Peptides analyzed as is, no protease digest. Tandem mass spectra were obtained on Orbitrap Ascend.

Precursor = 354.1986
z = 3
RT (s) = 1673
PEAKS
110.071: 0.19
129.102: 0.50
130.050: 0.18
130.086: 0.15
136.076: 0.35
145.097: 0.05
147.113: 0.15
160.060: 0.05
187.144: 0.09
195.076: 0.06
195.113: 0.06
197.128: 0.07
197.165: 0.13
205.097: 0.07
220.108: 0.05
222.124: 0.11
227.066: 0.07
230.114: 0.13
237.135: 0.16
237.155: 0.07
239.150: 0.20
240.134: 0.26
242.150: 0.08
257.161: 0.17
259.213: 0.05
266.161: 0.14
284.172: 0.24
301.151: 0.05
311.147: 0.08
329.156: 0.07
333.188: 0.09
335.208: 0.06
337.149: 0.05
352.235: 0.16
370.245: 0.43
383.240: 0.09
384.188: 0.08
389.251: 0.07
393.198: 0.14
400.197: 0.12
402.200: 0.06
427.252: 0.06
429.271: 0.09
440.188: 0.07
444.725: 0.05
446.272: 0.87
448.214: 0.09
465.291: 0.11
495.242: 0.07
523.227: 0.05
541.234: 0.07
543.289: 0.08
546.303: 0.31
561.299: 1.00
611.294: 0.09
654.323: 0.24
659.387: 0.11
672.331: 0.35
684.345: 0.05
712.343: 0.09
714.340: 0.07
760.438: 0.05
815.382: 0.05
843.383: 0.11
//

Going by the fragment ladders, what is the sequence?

Precursor m/z = 354.1986, charge = 3+, neutral mass = 1059.574 Da.

Reading from the C-terminal end, the y series starts at water plus a proton (19.018):
y1 147.113: +128.095 = K
y2 284.172: +137.059 = H
y3 383.240: +99.068 = V
y4 546.303: +163.063 = Y
y5 659.387: +113.084 = L/I
y6 760.438: +101.051 = T
Gap between the last y ion and the whole peptide (MH+): 300.14 = a stretch that the mass alone does not identify

Start at 1.007 (a proton) and follow the b series from the N-terminus:
b2 230.114: +229.107 = maybe Q + T; order not shown
b3 301.151: +71.037 = A
b4 402.200: +101.049 = T

Putting the steps together: <229.107>ATLYVHK. This is not a full sequence. L is written for L/I.

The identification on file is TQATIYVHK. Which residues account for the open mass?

The gap of 229.107 is TQ, calculated 229.106.
The peptide's calculated mass is 1059.571 Da.

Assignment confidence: confident
Peaks accounted for: imm. H at 110.071, y(1)-H2O at 129.102, y(1)-NH3 at 130.086, imm. Y at 136.076, y(1) at 147.113, b(2) at 230.114, y(2)-H2O at 266.161, y(2) at 284.172, b(3) at 301.151, y(3) at 383.240, b(4)-H2O at 384.188, internal YVH at 400.197, b(4) at 402.200, y(4) at 546.303, y(5) at 659.387, y(6) at 760.438
Probably mixed in: KQLEDGRTL/3 at m/z 353.87, with b(2) at 257.161, b(3) at 370.245, y(3) at 389.251, y(4) at 446.272, y(5) at 561.299